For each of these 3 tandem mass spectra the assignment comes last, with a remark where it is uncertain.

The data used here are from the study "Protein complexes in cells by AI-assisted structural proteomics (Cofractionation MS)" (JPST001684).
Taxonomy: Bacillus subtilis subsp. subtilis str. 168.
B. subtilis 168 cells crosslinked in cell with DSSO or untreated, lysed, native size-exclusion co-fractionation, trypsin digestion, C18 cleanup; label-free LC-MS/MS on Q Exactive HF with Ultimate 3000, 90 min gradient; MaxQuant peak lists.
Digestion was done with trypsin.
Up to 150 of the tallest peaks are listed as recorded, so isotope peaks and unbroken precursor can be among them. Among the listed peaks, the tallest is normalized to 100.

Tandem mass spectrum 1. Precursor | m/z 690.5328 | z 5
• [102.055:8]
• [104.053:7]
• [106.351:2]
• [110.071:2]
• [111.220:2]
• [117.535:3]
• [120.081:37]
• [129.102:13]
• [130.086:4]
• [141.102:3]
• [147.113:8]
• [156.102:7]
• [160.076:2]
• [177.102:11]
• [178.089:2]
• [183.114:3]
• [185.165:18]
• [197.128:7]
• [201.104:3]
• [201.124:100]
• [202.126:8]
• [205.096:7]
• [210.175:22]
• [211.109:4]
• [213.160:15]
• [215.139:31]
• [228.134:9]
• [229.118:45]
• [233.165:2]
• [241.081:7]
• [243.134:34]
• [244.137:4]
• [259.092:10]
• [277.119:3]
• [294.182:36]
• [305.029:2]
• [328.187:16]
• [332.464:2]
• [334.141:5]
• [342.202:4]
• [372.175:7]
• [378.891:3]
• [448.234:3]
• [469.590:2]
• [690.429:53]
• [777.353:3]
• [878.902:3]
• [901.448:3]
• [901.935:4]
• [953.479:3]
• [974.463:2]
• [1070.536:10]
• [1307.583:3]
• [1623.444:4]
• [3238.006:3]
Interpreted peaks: 102.055 [imm(E)] | 104.053 [imm(M)] | 110.071 [imm(H)] | 120.081 [imm(F)] | 129.102 [y1-H2O] | 130.086 [y1-NH3] | 147.113 [y1] | 177.102 [internal GF-CO] | 185.165 [internal IV-CO] | 201.124 [a2] | 202.126 [a2+i] | 205.096 [internal GF] | 211.109 [b2-H2O] | 213.160 [internal IV] | 215.139 [internal LE-CO] | 229.118 [b2] | 241.081 [internal EE-H2O] | 243.134 [internal LE] | 244.137 [internal LE+i] | 259.092 [internal EE] | 277.119 [internal FE] | 294.182 [y2] | 328.187 [b3] | 334.141 [internal GFE] | 342.202 [internal VLE] | 372.175 [internal ELE] | 1070.536 [y9]
Assignment: DIVLELEEMGFEIEASHHEVAPGQHEIDFK
Estimated confidence: 0.60

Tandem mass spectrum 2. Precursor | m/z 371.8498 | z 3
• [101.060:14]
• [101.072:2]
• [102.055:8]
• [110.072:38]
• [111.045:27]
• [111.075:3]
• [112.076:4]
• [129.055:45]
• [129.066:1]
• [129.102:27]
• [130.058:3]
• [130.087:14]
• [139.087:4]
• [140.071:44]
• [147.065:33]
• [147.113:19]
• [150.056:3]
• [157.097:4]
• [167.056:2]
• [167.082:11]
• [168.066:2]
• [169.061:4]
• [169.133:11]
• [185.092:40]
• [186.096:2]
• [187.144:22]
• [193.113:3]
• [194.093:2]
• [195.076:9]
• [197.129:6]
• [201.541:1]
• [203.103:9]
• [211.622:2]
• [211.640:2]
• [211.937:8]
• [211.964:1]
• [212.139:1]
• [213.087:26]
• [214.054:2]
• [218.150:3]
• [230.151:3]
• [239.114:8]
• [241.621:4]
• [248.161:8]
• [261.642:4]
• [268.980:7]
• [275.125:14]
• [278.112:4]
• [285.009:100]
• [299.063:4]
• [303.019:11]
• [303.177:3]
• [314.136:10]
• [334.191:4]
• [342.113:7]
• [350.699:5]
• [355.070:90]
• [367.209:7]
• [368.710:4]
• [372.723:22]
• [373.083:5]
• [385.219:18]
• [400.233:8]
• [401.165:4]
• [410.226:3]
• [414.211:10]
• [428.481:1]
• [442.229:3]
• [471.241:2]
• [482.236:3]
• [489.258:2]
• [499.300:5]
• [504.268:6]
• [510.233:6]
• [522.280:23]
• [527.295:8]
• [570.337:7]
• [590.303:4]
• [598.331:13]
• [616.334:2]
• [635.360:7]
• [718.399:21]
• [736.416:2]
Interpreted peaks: 102.055 [a1] | 110.072 [imm(H)] | 111.075 [imm(H)+i] | 129.102 [y1-H2O] | 130.087 [y1-NH3] | 147.113 [y1] | 193.113 [y3²⁺] | 203.103 [a2] | 213.087 [b2-H2O] | 230.151 [y2-H2O] | 248.161 [y2] | 261.642 [y4²⁺] | 314.136 [b3-CH4SO] | 367.209 [y3-H2O] | 368.710 [y6²⁺] | 385.219 [y3] | 410.226 [y7-CH4SO²⁺] | 442.229 [y7²⁺] | 489.258 [internal TIHH] | 504.268 [y4-H2O] | 522.280 [y4] | 635.360 [y5] | 718.399 [y6-H2O] | 736.416 [y6]
Assignment: ETM(ox)TIHHTK
Estimated confidence: 0.99
PTMs: oxidation on M3; Explained intensity: 28%; Stretches of unproven order: E1-T2

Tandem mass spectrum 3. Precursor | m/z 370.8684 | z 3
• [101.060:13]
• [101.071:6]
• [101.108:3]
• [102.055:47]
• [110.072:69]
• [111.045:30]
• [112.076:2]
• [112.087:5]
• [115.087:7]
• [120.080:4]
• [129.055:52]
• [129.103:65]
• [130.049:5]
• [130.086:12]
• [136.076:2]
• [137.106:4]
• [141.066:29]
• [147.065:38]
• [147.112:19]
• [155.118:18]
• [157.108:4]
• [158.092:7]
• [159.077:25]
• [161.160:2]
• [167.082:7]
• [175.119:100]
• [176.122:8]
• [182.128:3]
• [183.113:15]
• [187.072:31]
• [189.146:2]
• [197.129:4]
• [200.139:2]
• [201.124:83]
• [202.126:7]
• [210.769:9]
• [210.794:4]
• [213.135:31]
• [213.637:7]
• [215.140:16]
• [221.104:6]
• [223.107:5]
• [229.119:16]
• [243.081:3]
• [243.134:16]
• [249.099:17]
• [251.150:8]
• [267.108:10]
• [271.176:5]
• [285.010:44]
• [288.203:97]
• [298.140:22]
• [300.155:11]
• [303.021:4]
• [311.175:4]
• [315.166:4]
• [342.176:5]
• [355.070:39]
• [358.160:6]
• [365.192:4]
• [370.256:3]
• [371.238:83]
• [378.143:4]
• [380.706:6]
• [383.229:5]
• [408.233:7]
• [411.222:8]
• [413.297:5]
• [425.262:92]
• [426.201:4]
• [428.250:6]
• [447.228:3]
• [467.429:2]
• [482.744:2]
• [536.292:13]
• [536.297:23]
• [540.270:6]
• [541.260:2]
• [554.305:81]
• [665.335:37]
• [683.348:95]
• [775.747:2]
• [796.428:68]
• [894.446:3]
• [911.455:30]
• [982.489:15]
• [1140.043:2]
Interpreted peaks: 101.108 [a1] | 102.055 [imm(E)] | 110.072 [imm(H)] | 112.087 [imm(R-NH3)] | 157.108 [y1-H2O] | 158.092 [y1-NH3] | 159.077 [internal AD-CO] | 175.119 [y1] | 176.122 [y1+i] | 182.128 [b2-H2O] | 183.113 [b2-NH3] | 187.072 [internal AD] | 200.139 [b2] | 201.124 [internal DL-CO] | 202.126 [internal DL-CO+i] | 213.135 [y3²⁺] | 213.637 [y3²⁺+i] | 215.140 [internal LE-CO] | 229.119 [internal DL] | 243.134 [internal LE] | 249.099 [internal EH-H2O] | 251.150 [internal HL] | 267.108 [internal EH] | 271.176 [y2-NH3] | 288.203 [y2] | 298.140 [b3-NH3] | 300.155 [internal ADL] | 315.166 [b3] | 342.176 [y5²⁺] | 358.160 [internal DLE] | 365.192 [precursor-NH3³⁺] | 408.233 [y3-NH3] | 411.222 [b4-NH3] | 425.262 [y3] | 428.250 [b4] | 447.228 [y7-H2O²⁺] | 482.744 [y8-H2O²⁺] | 536.292 [y4-H2O] | 540.270 [b5-NH3] | 554.305 [y4] | 665.335 [y5-H2O] | 683.348 [y5] | 796.428 [y6] | 911.455 [y7] | 982.489 [y8]
Assignment: KADLEEHLR
Estimated confidence: 0.99
PTMs: none; Explained intensity: 66%; Stretches of unproven order: none